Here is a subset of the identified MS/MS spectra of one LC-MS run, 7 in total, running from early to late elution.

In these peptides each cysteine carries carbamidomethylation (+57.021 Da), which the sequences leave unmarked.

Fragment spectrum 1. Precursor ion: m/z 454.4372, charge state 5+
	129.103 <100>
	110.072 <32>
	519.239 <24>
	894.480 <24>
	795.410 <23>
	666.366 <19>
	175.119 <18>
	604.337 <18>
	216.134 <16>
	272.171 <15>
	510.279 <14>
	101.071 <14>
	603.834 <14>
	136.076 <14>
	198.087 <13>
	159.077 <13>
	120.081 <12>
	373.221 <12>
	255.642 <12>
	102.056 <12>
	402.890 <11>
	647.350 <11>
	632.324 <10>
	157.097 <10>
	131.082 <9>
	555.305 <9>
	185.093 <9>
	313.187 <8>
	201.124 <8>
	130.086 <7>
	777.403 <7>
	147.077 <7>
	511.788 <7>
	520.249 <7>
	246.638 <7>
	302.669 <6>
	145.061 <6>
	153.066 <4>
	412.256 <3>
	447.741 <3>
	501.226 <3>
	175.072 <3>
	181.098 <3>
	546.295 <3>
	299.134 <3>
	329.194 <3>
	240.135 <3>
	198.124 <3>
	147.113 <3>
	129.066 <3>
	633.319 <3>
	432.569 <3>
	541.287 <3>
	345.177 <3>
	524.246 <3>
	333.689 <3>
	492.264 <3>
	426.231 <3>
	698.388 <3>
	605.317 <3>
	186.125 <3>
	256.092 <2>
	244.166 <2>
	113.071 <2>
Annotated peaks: {"175.119": "y1 +R", "272.171": "y2 +P", "373.221": "y3 +T", "510.279": "y4 +H", "255.642": "y4++", "666.366": "y6 +GV", "333.689": "y6++", "795.410": "y7 +E", "894.480": "y8 +V", "447.741": "y8++", "511.788": "y9++ +K", "555.305": "y10++ +S", "603.834": "y11++ +P", "402.890": "y11+++", "647.350": "y12++ +S", "175.072": "b2 +SS", "519.239": "b5 +KTD", "632.324": "b6 +L", "492.264": "y4-H2O", "246.638": "y4-H2O++", "777.403": "y7-H2O", "501.226": "b5-H2O", "147.077": "a2", "129.103": "int. GV-CO", "131.082": "int. SA-CO", "145.061": "int. GS", "157.097": "int. GV", "159.077": "int. SA", "185.093": "int. SP", "198.124": "int. SK-H2O", "216.134": "int. SK", "313.187": "int. PSK", "345.177": "int. KTD", "412.256": "int. PSKV", "101.071": "Q immonium", "102.056": "E immonium", "110.072": "H immonium", "604.337": "y11++ isotope"}
Ranking:
  SSKTDLQGSASPSKVEGVHTPR: 99%

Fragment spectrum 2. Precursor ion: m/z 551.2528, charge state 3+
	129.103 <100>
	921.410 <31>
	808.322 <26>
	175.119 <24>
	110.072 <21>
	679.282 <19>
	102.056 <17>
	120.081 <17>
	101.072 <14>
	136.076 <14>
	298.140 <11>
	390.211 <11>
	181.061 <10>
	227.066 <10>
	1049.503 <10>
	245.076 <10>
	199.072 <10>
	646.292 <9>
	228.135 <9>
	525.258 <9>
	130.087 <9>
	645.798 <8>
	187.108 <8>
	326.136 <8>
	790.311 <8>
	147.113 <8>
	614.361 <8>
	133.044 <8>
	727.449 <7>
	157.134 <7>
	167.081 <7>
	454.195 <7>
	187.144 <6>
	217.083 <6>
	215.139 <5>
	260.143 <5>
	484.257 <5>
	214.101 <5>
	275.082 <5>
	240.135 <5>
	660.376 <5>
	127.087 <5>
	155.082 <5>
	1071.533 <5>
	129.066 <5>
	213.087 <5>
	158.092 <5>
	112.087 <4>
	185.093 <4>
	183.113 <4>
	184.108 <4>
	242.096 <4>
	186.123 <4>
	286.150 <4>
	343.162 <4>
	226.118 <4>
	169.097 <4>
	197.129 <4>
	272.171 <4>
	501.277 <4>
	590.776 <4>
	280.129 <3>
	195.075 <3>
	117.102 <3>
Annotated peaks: {"175.119": "y1 +R", "390.211": "y3 +SQ", "679.282": "y5 +EC", "808.322": "y6 +E", "921.410": "y7 +L", "1049.503": "y8 +K", "525.258": "y8++", "590.776": "y9++ +M", "245.076": "b2 +ED", "158.092": "y1-NH3", "286.150": "y2-NH3", "790.311": "y6-H2O", "645.798": "y10-H2O++", "646.292": "y10-NH3++", "227.066": "b2-H2O", "326.136": "b3-H2O", "454.195": "b4-H2O", "102.056": "a1", "217.083": "a2", "343.162": "int. DVQ", "101.072": "Q immonium", "112.087": "R-NH3 immonium", "133.044": "C(cam) immonium"}
Ranking:
  EDVQMKLEECSQR: 99%

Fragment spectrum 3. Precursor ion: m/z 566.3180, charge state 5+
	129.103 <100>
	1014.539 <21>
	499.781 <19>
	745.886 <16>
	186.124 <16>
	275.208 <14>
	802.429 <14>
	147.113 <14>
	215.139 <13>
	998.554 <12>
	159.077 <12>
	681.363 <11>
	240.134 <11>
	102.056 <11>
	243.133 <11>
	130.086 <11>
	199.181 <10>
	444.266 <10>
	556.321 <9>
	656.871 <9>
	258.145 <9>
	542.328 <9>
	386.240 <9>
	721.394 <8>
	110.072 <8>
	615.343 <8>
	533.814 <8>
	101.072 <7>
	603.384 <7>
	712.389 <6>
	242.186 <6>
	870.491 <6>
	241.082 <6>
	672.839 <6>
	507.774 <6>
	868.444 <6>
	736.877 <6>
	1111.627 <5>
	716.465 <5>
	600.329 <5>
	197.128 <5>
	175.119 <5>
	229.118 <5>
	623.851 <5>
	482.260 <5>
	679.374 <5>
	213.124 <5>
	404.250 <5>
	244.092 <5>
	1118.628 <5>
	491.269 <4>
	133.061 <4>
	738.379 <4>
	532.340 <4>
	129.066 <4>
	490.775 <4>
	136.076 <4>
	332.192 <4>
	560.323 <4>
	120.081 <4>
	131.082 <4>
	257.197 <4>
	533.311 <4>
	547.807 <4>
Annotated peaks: {"147.113": "y1 +K", "275.208": "y2 +K", "404.250": "y3 +E", "532.340": "y4 +K", "603.384": "y5 +A", "716.465": "y6 +L", "1118.628": "y9 +NCK", "623.851": "y10++ +Q", "681.363": "y11++ +D", "745.886": "y12++ +E", "802.429": "y13++ +L", "242.186": "b2 +LK", "870.491": "b7", "998.554": "b8 +Q", "499.781": "b8++", "1111.627": "b9 +I", "556.321": "b9++", "129.103": "y1-H2O", "130.086": "y1-NH3", "257.197": "y2-H2O", "386.240": "y3-H2O", "615.343": "y10-NH3++", "736.877": "y12-H2O++", "490.775": "b8-H2O++", "491.269": "b8-NH3++", "547.807": "b9-NH3++", "101.072": "Q immonium", "102.056": "E immonium"}
Ranking:
  LKKLEEEQIILEDQNCKLAKEKK: 99%

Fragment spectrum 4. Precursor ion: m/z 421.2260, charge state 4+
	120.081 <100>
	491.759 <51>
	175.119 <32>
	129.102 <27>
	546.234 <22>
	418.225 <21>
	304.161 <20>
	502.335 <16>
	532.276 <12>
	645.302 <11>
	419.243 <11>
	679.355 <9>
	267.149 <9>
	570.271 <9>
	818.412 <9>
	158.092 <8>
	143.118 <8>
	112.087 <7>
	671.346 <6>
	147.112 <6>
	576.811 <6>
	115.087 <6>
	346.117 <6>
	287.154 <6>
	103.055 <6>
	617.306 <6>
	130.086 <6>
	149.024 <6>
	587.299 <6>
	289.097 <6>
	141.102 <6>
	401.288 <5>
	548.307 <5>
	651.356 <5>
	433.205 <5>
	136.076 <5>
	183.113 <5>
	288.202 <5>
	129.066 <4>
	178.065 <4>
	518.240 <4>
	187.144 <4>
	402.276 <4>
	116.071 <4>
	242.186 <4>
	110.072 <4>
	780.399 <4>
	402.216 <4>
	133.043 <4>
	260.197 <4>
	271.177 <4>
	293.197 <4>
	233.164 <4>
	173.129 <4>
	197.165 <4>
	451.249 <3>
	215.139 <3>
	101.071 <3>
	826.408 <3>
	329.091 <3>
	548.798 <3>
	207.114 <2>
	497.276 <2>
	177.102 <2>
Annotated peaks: {"175.119": "y1 +R", "304.161": "y2 +E", "433.205": "y3 +E", "532.276": "y4 +V", "418.225": "y6++ +FR", "491.759": "y7++ +F", "548.307": "y8++ +L", "576.811": "y9++ +G", "242.186": "b2 +KL", "402.216": "b3 +C", "587.299": "b5 +QG", "158.092": "y1-NH3", "671.346": "y5-NH3", "818.412": "y6-NH3", "570.271": "b5-NH3", "289.097": "int. CQ", "346.117": "int. CQG", "451.249": "int. FFR", "101.071": "Q immonium", "112.087": "R-NH3 immonium", "120.081": "F immonium", "133.043": "C(cam) immonium"}
Ranking:
  KLCQGLFFRVEER: 99%

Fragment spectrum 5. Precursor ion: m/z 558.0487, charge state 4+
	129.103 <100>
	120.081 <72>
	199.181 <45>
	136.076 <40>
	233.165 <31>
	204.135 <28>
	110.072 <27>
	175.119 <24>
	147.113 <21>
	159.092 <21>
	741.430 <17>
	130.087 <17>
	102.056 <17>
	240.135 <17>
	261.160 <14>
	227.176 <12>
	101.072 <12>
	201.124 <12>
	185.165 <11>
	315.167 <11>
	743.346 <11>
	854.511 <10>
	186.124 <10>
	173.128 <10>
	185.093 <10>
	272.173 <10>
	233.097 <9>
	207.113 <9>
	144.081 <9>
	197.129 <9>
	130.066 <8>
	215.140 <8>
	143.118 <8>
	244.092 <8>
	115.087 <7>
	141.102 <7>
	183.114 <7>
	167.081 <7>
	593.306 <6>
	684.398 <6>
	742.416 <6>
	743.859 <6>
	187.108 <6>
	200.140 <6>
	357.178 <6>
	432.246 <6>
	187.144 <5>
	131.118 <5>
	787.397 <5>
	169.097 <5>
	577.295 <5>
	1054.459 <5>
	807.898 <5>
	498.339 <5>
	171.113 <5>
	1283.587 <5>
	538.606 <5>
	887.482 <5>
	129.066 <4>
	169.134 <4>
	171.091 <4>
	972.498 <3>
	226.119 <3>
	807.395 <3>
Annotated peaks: {"147.113": "y1 +K", "204.135": "y2 +G", "432.246": "y4 +VE", "593.306": "y10++", "538.606": "y14+++", "227.176": "b2 +II", "129.103": "y1-H2O", "130.087": "y1-NH3", "186.124": "y2-H2O", "187.108": "y2-NH3", "315.167": "y3-H2O", "199.181": "a2", "101.072": "Q immonium", "102.056": "E immonium", "120.081": "F immonium", "159.092": "W immonium"}
Ranking:
  IIFLEKGQDGRPQWEVEGK: 90%

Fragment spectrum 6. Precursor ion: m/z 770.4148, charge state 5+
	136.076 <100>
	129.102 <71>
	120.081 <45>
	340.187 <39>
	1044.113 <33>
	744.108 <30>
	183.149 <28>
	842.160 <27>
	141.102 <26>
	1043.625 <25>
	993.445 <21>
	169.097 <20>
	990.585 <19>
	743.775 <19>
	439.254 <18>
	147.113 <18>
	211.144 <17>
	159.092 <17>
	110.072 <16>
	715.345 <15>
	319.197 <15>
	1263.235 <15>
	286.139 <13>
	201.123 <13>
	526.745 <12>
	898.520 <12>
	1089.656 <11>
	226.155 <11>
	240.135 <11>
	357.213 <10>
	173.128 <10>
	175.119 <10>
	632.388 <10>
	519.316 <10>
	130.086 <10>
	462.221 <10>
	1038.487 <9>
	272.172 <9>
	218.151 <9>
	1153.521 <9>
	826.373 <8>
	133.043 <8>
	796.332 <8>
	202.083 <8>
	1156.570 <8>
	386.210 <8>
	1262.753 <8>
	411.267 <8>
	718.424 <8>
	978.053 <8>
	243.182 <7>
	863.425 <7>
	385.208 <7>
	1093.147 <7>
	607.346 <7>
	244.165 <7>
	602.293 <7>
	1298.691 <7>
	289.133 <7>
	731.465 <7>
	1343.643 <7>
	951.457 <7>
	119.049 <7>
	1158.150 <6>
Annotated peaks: {"147.113": "y1 +K", "218.151": "y2 +A", "319.197": "y3 +T", "519.316": "y5 +SI", "731.465": "y7 +VL", "990.585": "y10 +STA", "1089.656": "y11 +V", "1043.625": "y19++", "1093.147": "y20++ +V", "1262.753": "y23++ +PLE", "842.160": "y23+++", "202.083": "b2 +SN", "993.445": "b9", "129.102": "y1-H2O", "130.086": "y1-NH3", "201.123": "y2-NH3", "286.139": "int. PST", "340.187": "int. PLE", "357.213": "int. EKV", "439.254": "int. PLEV", "607.346": "int. PAPLEV", "120.081": "F immonium", "133.043": "C(cam) immonium", "136.076": "Y immonium"}
Ranking:
  SNCKPSTFAYPAPLEVPKEKEKEKVSTAVLSITAK: 90%

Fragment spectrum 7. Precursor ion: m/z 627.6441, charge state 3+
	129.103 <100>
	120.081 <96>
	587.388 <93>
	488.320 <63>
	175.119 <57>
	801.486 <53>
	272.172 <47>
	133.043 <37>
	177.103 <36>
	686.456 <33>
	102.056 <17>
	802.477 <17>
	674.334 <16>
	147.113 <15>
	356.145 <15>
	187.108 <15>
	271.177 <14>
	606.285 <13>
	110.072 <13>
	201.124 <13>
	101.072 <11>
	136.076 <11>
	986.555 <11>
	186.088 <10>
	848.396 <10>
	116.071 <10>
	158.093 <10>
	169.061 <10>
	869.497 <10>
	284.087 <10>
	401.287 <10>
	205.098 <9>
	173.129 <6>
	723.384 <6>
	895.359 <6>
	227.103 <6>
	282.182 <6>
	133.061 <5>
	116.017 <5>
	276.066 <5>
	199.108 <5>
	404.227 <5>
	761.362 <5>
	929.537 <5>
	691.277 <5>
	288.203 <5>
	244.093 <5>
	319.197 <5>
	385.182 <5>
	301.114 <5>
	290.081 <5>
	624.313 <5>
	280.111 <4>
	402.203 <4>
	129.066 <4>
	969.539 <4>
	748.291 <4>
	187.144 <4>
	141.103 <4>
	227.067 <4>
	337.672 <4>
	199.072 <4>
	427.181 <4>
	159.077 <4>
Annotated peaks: {"175.119": "y1 +R", "288.203": "y2 +L", "401.287": "y3 +L", "488.320": "y4 +S", "587.388": "y5 +V", "686.456": "y6 +V", "801.486": "y7 +D", "929.537": "y8 +Q", "986.555": "y9 +G", "205.098": "b2 +GF", "404.227": "b4 +KA", "606.285": "b6 +SD", "895.359": "b8 +CE", "158.093": "y1-NH3", "271.177": "y2-NH3", "969.539": "y9-NH3", "177.103": "a2", "159.077": "int. AS", "173.129": "int. SL-CO", "186.088": "int. GQ", "187.108": "int. VS", "201.124": "int. SL", "244.093": "int. QD", "276.066": "int. DC", "290.081": "int. CE", "301.114": "int. GQD", "101.072": "Q immonium", "102.056": "E immonium", "120.081": "F immonium", "133.043": "C(cam) immonium"}
Ranking:
  GFKASDCEGQDVVSLLR: 99%

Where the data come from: Sample origin: Homo sapiens. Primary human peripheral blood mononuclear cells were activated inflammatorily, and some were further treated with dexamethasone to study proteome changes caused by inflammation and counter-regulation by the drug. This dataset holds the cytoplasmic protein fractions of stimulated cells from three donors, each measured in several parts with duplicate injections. Recorded for this sample: material: peripheral blood mononuclear cells; treatment: inflammatory stimulation; extract: cytoplasmic protein fraction; method: Q Exactive, shotgun LC-MS/MS. enzyme=trypsin. Fragmentation by HCD.